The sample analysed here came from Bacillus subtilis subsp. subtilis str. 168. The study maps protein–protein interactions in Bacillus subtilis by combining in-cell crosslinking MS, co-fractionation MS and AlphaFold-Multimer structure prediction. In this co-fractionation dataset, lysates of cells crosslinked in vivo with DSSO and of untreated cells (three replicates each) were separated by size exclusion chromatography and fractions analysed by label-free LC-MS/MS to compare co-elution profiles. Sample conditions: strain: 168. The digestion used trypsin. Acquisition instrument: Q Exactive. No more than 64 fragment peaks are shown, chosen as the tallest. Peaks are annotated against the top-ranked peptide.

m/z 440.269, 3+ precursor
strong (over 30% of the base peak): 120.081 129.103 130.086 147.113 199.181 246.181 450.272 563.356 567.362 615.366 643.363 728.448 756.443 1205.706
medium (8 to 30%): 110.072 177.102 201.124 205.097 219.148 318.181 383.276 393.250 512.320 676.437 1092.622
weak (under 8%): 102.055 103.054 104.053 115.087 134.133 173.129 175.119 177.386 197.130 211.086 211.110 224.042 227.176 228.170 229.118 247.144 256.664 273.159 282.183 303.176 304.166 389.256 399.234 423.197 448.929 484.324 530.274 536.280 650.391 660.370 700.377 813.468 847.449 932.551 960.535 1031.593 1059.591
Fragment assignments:
mz,ion
147.11,y1 +K
246.18,y2 +V
393.25,y3 +F
197.13,y3^2
450.27,y4 +G
563.36,y5 +L
282.18,y5^2
676.44,y6 +L
1092.62,y9 +REM
1205.71,y10 +I
227.18,b2 +II
383.28,b3 +R
512.32,b4 +E
256.66,b4^2
643.36,b5 +M
756.44,b6 +L
129.10,y1-18
130.09,y1-17
228.17,y2-18
199.18,a2
484.32,a4
615.37,a5
728.45,a6
177.10,internal GF-28
205.10,internal GF
219.15,internal FV-28
247.14,internal FV
304.17,internal GFV
318.18,internal LGF
399.23,internal IRE
530.27,internal IREM
102.06,imm. E
104.05,imm. M
120.08,imm. F
Candidates:
- IIREMLLGFVK (0.99)
Formula: C62H107N15O14S | Calculated monoisotopic mass: 1317.7843 Da | Backbone bonds with an ion: 10 of 10 | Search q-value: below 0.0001 | Source protein: Agmatinase (speB, P70999) | Position in protein: 280-290 | Observed mass: 1317.785 Da | Residues the ladder does not order: none